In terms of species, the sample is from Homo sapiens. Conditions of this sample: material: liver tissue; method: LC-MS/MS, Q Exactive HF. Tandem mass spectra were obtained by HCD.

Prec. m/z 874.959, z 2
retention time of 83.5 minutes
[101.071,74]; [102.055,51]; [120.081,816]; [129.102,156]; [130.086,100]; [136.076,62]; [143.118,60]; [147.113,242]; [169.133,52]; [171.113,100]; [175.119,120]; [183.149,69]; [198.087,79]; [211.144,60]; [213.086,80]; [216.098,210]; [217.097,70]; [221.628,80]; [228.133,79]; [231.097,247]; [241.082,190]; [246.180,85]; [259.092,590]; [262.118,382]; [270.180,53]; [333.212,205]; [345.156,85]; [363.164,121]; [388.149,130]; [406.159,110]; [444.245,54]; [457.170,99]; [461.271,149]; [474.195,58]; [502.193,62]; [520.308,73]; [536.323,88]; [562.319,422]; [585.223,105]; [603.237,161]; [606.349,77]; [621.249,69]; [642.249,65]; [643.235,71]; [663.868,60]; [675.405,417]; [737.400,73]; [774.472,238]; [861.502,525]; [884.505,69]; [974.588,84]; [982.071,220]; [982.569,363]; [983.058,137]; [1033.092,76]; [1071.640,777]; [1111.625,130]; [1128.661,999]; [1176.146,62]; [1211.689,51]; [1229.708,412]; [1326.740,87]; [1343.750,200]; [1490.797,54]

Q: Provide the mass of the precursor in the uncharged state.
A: Computed: 1747.903 Da. Method: (m/z − 1.00728) × 2.

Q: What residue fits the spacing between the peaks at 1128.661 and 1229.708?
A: The match is threonine (T): gap 101.047, residue mass 101.048.

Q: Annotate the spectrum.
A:
| m/z | ion |
|---|---|
| 147.11 | y1 +K |
| 246.18 | y2 +V |
| 333.21 | y3 +S |
| 461.27 | y4 +Q |
| 562.32 | y5 +T |
| 675.41 | y6 +L |
| 774.47 | y7 +V |
| 861.50 | y8 +S |
| 974.59 | y9 +L |
| 1071.64 | y10 +P |
| 536.32 | y10^2+ |
| 1128.66 | y11 +G |
| 1229.71 | y12 +T |
| 1343.75 | y13 +N |
| 259.09 | b2 +EE |
| 406.16 | b3 +F |
| 621.25 | b5 +NT |
| 129.10 | y1-H2O |
| 130.09 | y1-NH3 |
| 444.25 | y4-NH3 |
| 1111.63 | y11-NH3 |
| 1211.69 | y12-H2O |
| 606.35 | y12-H2O^2+ |
| 663.87 | y13-NH3^2+ |
| 737.40 | y14-NH3^2+ |
| 241.08 | b2-H2O |
| 388.15 | b3-H2O |
| 502.19 | b4-H2O |
| 603.24 | b5-H2O |
| 102.06 | a1 |
| 231.10 | a2 |
| 183.15 | PL-CO internal |
| 198.09 | NT-H2O internal |
| 211.14 | PL internal |
| 216.10 | NT internal |
| 262.12 | FN internal |
| 345.16 | FNT-H2O internal |
| 363.16 | FNT internal |
| 101.07 | imm. Q |
| 120.08 | imm. F |

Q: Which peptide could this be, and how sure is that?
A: EEFNTGPLSVLTQSVK
Estimated confidence: confident
Alternative assignments: none in contention

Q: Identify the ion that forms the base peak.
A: m/z 1128.661 represents y11, namely the last 11 residues (GPLSVLTQSVK), charge 1+.

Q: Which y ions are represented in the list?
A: y1, y2, y3, y4, y5, y6, y7, y8, y9, y10, y11, y12 and y13.